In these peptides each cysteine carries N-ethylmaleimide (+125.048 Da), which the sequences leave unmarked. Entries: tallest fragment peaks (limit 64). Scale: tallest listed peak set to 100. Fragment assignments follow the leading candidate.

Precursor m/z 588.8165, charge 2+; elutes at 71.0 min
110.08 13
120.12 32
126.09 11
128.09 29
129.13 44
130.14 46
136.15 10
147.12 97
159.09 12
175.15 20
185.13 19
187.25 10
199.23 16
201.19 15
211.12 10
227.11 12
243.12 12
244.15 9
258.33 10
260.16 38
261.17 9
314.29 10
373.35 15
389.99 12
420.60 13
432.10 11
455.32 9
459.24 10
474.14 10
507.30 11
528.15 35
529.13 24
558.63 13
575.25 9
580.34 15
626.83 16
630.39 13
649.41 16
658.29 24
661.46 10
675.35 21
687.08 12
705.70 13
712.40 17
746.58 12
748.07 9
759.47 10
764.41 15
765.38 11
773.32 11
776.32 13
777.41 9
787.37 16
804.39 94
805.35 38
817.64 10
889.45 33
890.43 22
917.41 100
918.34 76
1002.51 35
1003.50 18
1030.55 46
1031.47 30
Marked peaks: {"immonium F": 120.12, "y1-H2O": 129.13, "y1-NH3": 130.14, "y1": 147.12, "b1": 199.23, "y2": 260.16, "b2": 314.29, "y3": 373.35, "b4": 528.15, "y5": 649.41, "b5-NH3": 658.29, "b5": 675.35, "y6": 764.41, "b6-NH3": 787.37, "b6": 804.39, "b6+i": 805.35, "b7": 917.41, "b8": 1030.55, "b8+i": 1031.47}
Possible identities:
- [Acetyl]-RDVDFELIK | 75%
Observed mass: 1175.618 Da

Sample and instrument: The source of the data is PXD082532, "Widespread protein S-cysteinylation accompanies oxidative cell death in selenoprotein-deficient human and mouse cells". Species listed for the study: Homo sapiens and Mus musculus. Sample details: extract: in-gel tryptic digest. The digesting enzyme was trypsin. Spectra from Orbitrap Fusion Lumos, fragmentation method HCD. The fragment scans are low resolution (about ±0.5 m/z).